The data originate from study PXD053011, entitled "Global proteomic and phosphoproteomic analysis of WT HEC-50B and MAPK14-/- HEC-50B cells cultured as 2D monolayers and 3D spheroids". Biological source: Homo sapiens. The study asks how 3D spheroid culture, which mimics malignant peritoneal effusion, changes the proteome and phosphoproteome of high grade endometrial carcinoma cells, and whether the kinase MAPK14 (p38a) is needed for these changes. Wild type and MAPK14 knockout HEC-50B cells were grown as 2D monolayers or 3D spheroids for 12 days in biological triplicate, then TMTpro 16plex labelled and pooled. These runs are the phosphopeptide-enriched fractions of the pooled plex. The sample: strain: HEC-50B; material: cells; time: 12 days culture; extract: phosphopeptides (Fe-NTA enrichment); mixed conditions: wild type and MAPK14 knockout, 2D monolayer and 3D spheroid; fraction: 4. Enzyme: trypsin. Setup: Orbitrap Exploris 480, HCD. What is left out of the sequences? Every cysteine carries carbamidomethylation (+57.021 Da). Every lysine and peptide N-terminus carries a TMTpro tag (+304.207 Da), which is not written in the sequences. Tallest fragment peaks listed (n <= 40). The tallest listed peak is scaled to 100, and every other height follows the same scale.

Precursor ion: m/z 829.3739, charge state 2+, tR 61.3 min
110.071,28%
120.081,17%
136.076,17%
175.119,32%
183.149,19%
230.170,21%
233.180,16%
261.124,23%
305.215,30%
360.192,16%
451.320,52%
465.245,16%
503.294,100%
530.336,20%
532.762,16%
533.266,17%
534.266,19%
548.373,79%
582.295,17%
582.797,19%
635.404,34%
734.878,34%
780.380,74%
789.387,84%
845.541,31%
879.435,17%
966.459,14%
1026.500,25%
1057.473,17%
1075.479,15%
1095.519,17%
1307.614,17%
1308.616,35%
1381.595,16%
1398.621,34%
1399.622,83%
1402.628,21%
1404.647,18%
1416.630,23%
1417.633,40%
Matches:
1. CS[Phospho]FGGFDLTNR (confidence 0.99)
Mods: phosphorylation on S2
Share of listed intensity explained: 30%
Backbone bonds with an ion: 5 of 10
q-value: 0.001
Residues whose order the peaks leave open: G4-D7, L8-N10
Peak labels: immonium F at 120.081, y1 at 175.119, tag ion at 305.215, b1 at 465.245, y4 at 503.294, b2-H3PO4 at 534.266, prec-H3PO4^2 at 780.380, y8 at 879.435, y9 at 1026.500, b7-H3PO4 at 1057.473, y10-H3PO4 at 1095.519